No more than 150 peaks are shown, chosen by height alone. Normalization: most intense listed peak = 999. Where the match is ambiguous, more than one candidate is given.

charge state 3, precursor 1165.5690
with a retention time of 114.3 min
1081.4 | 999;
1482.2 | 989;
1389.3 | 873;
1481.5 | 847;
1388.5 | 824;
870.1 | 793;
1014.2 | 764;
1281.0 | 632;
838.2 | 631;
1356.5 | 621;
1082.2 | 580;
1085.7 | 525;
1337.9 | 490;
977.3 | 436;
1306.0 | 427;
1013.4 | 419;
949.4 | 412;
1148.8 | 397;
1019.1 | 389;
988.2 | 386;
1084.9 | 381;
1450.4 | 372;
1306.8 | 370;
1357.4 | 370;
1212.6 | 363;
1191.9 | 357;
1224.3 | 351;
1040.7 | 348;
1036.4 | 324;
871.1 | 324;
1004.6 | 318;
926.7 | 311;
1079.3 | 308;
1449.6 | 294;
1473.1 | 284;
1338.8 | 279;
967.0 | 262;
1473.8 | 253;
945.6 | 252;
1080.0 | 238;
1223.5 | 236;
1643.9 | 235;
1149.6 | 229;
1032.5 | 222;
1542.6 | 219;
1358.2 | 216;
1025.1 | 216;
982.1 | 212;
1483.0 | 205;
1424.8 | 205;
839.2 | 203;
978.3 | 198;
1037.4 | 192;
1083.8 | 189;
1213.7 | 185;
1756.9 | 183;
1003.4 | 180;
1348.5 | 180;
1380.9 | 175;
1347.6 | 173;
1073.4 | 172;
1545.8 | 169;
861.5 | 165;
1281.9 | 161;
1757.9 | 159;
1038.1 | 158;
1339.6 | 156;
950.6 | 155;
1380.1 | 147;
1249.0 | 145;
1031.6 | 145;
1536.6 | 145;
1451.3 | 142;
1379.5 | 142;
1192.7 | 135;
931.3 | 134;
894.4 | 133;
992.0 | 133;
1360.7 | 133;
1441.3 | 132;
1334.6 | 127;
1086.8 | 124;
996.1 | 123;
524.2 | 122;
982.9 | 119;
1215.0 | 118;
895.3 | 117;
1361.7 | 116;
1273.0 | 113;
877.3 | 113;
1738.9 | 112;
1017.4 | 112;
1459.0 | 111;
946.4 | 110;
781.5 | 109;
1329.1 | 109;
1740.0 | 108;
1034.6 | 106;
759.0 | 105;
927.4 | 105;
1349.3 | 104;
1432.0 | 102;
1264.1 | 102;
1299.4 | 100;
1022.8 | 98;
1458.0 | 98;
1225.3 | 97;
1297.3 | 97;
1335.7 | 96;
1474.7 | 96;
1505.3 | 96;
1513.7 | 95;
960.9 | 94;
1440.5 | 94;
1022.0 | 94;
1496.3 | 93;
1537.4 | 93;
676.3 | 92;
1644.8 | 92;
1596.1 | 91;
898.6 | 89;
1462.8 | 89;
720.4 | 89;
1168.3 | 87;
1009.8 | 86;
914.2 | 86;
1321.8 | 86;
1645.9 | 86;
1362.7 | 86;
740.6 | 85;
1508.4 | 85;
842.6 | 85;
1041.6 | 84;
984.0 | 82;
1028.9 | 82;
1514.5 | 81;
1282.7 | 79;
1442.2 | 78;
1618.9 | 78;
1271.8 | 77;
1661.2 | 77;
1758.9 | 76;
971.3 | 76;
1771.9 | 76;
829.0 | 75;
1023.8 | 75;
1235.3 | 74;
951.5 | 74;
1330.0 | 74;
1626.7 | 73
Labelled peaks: 524.2 y4 | 781.5 y7 | 894.4 y8 | 1212.6 y11 | 1424.8 y13 | 1738.9 y16 | 870.1 y16++ | 926.7 y17++ | 977.3 y18++ | 1081.4 y20++ | 1281.0 y24++ | 1337.9 y25++ | 1388.5 y26++ | 1481.5 y27++ | 988.2 y27+++ | 720.4 b5 | 1334.6 b11 | 1542.6 b13 | 1643.9 b14 | 1756.9 b15 | 1036.4 b18++ | 1458.0 b26++ | 1661.2 b30++ | 1271.8 y24-H2O++ | 1084.9 b19++ or y29+++ | 1213.7 y11 iso1 | 1335.7 b11 iso1 | 1644.8 b14 iso1 | 1740.0 y16 iso1 | 1757.9 b15 iso1
Matches:
- LEYQWTNNIGDAHTIGTRPDNGM(+15.99)LSLGVSYR (0.99)
Chemical formula: C151H232N44O50S
Monoisotopic mass: 3493.6685 Da
Share of listed intensity explained: 28%
Bond coverage: 15 of 30
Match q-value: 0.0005
Protein's organism: Escherichia coli
Neutral mass: 3493.685 Da
Order not shown by the fragments: L1-Q4, N8-D11, A12-H13, G16-R18, P19-D20, N21-M23, S25-L26, V28-Y30

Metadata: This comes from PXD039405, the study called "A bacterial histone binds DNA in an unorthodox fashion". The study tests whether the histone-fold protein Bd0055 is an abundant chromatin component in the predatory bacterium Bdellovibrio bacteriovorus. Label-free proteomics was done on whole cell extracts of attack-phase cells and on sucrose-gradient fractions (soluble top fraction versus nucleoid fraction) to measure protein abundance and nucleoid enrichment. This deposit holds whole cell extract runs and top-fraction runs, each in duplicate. Sample conditions: organism: Bdellovibrio bacteriovorus; material: cells; extract: sucrose gradient top fraction (soluble cytosolic proteins); method: LTQ Orbitrap Velos, CID, 120 min stepped gradient. Digestion was done with trypsin. Fragmentation was carried out by CID. Fragment tolerance: 0.5 m/z.